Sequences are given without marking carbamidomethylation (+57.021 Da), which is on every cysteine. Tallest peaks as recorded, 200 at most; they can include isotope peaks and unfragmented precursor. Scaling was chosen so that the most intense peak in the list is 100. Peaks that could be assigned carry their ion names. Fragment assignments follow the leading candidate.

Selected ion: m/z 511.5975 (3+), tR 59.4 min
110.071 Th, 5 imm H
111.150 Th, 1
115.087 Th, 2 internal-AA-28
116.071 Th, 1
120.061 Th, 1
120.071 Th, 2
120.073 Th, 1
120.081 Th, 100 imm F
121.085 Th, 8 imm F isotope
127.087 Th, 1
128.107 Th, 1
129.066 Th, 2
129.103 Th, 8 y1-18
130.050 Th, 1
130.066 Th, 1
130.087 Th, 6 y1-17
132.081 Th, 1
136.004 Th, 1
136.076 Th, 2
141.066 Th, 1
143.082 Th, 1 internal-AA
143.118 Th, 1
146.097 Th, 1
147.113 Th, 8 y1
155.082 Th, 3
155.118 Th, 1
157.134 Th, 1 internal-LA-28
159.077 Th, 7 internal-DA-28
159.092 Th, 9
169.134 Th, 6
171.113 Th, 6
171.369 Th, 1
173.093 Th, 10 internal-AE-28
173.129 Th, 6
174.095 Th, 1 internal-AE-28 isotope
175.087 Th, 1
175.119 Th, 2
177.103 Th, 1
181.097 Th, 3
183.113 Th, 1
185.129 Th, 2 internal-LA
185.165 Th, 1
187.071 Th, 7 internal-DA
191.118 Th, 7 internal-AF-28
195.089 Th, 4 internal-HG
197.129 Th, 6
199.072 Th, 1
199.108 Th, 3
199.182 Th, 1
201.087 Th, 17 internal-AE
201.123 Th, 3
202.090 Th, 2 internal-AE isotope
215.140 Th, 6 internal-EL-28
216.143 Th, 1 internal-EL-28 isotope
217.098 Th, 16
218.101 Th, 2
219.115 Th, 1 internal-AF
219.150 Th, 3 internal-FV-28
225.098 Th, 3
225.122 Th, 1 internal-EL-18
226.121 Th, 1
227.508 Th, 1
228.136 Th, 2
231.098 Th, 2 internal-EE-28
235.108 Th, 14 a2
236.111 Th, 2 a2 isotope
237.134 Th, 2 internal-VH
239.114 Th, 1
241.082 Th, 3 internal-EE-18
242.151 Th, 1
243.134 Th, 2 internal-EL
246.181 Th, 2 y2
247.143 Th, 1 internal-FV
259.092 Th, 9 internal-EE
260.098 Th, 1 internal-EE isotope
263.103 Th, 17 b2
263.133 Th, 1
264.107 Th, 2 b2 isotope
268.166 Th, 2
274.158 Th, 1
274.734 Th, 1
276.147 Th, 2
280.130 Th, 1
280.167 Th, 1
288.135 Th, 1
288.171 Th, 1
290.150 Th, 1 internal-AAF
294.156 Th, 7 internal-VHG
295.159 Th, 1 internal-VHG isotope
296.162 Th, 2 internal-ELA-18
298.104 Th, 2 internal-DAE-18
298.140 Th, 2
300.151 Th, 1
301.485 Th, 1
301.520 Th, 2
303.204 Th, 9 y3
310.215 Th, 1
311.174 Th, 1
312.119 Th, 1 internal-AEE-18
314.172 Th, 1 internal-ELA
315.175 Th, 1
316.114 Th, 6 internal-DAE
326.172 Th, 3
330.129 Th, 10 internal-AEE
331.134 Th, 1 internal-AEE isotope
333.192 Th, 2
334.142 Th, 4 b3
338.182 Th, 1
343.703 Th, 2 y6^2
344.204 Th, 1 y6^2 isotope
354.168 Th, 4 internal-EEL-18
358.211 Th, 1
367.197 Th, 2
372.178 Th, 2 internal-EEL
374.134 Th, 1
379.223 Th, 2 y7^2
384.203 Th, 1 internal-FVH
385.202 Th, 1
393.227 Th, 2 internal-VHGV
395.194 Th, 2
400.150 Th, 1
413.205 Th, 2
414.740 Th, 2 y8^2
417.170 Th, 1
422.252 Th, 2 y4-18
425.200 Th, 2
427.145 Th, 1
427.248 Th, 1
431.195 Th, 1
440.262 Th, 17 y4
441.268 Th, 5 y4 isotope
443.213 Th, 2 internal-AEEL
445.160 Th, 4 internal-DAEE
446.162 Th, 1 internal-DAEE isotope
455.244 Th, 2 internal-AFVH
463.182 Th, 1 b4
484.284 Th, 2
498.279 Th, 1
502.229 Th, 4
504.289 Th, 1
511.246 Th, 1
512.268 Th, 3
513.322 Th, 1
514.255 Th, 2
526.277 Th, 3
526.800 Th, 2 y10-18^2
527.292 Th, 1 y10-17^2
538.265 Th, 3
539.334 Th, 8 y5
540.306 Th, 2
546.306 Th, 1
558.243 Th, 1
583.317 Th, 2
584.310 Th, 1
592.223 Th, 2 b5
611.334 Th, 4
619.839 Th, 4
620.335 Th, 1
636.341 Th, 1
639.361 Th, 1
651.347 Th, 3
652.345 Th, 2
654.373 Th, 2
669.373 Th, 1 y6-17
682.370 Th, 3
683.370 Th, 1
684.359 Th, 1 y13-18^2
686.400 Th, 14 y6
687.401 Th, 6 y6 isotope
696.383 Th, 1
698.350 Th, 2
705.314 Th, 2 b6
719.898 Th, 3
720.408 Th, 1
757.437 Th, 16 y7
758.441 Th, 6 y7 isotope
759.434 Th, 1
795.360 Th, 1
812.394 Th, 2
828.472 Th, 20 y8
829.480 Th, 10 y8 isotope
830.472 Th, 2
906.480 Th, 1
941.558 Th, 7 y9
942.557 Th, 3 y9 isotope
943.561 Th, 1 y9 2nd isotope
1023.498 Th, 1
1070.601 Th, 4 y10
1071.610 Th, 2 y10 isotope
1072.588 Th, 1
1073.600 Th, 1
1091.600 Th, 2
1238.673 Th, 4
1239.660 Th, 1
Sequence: FDAEELAAFVHGVK (confidence 99%)
PTMs: none | Calculated monoisotopic mass: 1531.7671 Da | Error: +2.3 ppm | Matched intensity: 68% | Bond coverage: 12 of 13 | From protein: Release factor glutamine methyltransferase (prmC, A0ABY6IFA8) | Position in protein: 25-38 | Species: Streptomyces peucetius

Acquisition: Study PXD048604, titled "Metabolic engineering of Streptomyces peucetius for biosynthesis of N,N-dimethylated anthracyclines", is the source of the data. In terms of species, the sample is from Streptomyces peucetius subsp. caesius. The digesting enzyme was trypsin. Fragmentation was carried out by HCD, with Q Exactive HF as the instrument.